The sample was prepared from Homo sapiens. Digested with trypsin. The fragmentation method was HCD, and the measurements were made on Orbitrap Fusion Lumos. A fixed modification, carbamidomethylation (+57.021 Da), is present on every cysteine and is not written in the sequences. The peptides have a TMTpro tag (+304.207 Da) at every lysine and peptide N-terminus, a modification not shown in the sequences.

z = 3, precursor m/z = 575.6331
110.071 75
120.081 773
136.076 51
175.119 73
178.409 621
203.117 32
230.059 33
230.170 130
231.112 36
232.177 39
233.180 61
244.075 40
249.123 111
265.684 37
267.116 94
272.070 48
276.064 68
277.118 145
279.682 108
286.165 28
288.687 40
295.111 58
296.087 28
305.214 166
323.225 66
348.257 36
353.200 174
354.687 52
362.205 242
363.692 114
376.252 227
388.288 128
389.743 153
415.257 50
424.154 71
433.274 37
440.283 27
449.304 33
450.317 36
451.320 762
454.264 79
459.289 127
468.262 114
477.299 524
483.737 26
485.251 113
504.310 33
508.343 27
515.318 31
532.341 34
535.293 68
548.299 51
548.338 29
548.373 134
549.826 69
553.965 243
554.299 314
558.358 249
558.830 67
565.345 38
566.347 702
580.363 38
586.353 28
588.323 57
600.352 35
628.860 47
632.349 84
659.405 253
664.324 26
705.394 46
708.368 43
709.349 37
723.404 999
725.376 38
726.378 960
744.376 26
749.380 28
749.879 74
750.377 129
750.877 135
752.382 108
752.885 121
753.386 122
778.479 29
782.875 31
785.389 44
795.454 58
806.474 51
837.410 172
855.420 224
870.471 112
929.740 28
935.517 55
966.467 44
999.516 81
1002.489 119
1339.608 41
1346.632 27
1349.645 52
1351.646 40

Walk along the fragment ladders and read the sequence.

Precursor record: m/z 575.6331 | charge 3+ | neutral mass 1723.877 Da.

The y ladder begins at 19.018 (water plus a proton) and is read from the C-terminus:
y1 451.320: +432.302 = K(+304.21)
y2 566.347: +115.027 = D
y3 726.378: +160.031 = C(+57.02)
y4 855.420: +129.042 = E
y5 1002.489: +147.069 = F
y ion 1349.645: +347.156 = a gap (residues unknown)
Last y ion to whole peptide (MH+): 375.24 = A with the terminal +304.21

b ladder, read from the N-terminal end, beginning with a proton (1.007):
b1 376.252: +375.245 = A with the terminal +304.21
b2 477.299: +101.047 = T
b4 723.404: +246.105 = perhaps M(+15.99) + V (order unknown)
b5 870.471: +147.067 = F
b6 999.516: +129.045 = E
Mass difference, last b ion to MH+ minus H2O: 707.36 = a gap (residues unknown)

That gives AT[246.105 Da]FECDK; these steps do not settle the rest.

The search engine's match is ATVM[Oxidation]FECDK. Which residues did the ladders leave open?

246.105 = VM[Oxidation] (calculated 246.104)
Whole peptide: calculated 1723.877 Da, measured 1723.877.

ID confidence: confident, 99%
Peaks accounted for:
451.320  y1 +K
566.347  y2 +D
726.378  y3 +C
363.692  y3^2+
855.420  y4 +E
1002.489  y5 +F
1349.645  y8 +TVM[Oxidation]
376.252  b1 +A
477.299  b2 +T
723.404  b4 +VM[Oxidation]
870.471  b5 +F
999.516  b6 +E
548.338  y2-H2O
708.368  y3-H2O
709.349  y3-NH3
354.687  y3-H2O^2+
837.410  y4-H2O
459.289  b2-H2O
558.358  b3-H2O
659.405  b4-CH4SO
705.394  b4-H2O
806.474  b5-CH4SO
935.517  b6-CH4SO
348.257  a1
449.304  a2
548.373  a3
554.299  prec-CH4SO^3+
249.123  int(FE-CO)
267.116  int(M[Oxidation]F-CO)
276.064  int(CD)
277.118  int(FE)
295.111  int(M[Oxidation]F)
424.154  int(M[Oxidation]FE)
120.081  imm(F)
305.214  whole tag